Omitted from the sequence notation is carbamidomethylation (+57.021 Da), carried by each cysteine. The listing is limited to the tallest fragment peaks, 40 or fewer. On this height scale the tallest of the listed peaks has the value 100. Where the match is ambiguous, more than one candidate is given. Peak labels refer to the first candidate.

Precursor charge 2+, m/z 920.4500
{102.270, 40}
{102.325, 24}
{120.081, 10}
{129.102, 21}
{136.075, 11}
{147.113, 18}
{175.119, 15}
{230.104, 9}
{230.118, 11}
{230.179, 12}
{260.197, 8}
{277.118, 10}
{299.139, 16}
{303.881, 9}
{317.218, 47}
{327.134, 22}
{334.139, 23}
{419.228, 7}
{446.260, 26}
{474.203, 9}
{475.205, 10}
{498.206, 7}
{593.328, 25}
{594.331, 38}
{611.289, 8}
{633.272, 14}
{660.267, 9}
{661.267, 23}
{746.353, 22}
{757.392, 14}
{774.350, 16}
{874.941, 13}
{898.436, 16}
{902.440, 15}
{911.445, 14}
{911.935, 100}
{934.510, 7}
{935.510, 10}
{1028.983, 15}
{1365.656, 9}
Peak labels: 175.119 (y1 +R), 1365.656 (b12), 911.445 (p-H2O++), 911.935 (p-NH3++), 120.081 (immonium F)
Suggested sequence: RICVQNSTFSATWNR, weak
Observed mass: 1838.885 Da

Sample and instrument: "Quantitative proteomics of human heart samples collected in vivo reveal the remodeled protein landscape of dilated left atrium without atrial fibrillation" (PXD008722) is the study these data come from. Origin (species): Homo sapiens. Recorded for this sample: material: right atrium biopsy; clinical group: mitral valve regurgitation; fraction: 5. The protease here was trypsin. Tandem mass spectra were obtained on Q Exactive by means of HCD fragmentation.